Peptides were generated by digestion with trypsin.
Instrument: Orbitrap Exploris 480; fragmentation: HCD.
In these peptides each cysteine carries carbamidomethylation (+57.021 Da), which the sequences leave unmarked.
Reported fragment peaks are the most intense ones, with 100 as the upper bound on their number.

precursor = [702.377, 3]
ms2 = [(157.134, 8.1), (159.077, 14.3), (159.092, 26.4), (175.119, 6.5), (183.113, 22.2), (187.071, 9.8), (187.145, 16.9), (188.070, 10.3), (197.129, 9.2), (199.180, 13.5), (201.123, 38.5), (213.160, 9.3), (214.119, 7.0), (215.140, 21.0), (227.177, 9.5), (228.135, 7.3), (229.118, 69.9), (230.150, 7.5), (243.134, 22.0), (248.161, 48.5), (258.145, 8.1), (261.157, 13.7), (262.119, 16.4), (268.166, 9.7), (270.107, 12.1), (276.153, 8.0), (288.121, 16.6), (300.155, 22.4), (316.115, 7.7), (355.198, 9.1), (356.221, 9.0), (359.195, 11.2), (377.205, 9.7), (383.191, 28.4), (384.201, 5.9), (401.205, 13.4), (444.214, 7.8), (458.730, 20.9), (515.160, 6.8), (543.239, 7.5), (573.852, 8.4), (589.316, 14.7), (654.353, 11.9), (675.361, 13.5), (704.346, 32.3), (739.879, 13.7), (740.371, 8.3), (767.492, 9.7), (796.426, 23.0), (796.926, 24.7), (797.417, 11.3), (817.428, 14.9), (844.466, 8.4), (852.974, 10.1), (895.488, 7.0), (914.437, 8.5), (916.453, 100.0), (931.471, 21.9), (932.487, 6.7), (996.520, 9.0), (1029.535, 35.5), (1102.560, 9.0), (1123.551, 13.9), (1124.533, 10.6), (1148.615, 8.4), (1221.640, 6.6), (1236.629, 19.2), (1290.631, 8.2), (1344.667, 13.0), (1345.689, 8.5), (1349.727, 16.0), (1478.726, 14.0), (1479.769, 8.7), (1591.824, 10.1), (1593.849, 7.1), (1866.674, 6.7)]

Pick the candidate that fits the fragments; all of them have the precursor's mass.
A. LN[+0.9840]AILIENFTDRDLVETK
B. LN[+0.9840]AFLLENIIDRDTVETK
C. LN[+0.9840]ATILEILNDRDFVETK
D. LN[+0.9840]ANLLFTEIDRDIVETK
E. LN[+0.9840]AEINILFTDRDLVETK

Answer: C
Number of matched b and y ions: 5 for A, 5 for B, 15 for C, 5 for D and 5 for E.

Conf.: 0.99
Peak identities: y2 (248.16), y3 (377.21), y9 (1123.55), y10 (1236.63), y11 (1349.73), y11²⁺ (675.36), y12 (1478.73), y12²⁺ (739.88), y13 (1591.82), y13²⁺ (796.43), y14²⁺ (852.97), y17²⁺ (996.52), b2 (229.12), b3 (300.16), b4 (401.21), y2-H2O (230.15), y3-H2O (359.20), b4-H2O (383.19), a2 (201.12), int N[+0.9840]AT (288.12), int ILE (356.22), y13²⁺ isotope (796.93)